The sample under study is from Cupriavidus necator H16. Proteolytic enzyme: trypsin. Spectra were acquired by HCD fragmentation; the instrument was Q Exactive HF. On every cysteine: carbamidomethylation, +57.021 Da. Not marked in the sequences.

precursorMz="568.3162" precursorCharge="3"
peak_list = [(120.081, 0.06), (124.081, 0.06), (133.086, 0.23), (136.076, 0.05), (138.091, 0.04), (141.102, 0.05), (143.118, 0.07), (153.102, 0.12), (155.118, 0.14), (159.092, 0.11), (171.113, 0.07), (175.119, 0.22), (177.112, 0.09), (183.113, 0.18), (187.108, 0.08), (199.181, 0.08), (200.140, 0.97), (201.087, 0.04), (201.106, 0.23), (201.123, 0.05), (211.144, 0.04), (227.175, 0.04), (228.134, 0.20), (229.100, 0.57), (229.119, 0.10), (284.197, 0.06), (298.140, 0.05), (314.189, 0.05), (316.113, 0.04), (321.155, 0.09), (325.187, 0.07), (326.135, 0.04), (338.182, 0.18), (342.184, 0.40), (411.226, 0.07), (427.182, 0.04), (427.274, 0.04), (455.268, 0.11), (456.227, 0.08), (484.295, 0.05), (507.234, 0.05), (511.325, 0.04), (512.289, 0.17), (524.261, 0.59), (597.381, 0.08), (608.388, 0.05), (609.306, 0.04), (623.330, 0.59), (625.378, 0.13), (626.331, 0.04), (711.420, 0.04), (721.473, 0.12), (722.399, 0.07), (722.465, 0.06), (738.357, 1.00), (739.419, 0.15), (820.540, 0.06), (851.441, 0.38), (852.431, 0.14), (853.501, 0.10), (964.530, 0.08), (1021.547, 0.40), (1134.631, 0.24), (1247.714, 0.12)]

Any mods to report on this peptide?
None.

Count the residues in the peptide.
14 residues.

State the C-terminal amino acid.
Arginine (R).

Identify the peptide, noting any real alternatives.
1. NLPMILGLLDVWYR, probability 0.99

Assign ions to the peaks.
136.076 Imm-Y; 143.118 internal LG-CO; 159.092 Imm-W; 171.113 internal LG; 175.119 y1; 199.181 internal IL-CO; 200.140 a2; 201.106 internal PM-CO; 201.123 internal LD-CO; 211.144 internal LP; 227.175 internal IL; 228.134 b2; 229.100 internal PM; 229.119 internal LD; 284.197 internal ILG; 321.155 y2-NH3; 325.187 b3; 338.182 y2; 342.184 internal LPM; 455.268 internal LPMI; 456.227 b4; 507.234 y3-NH3; 512.289 internal PMILG; 524.261 y3; 623.330 y4; 625.378 internal PMILGL; 711.420 a7; 738.357 y5; 739.419 b7; 851.441 y6; 964.530 y7; 1021.547 y8; 1134.631 y9; 1247.714 y10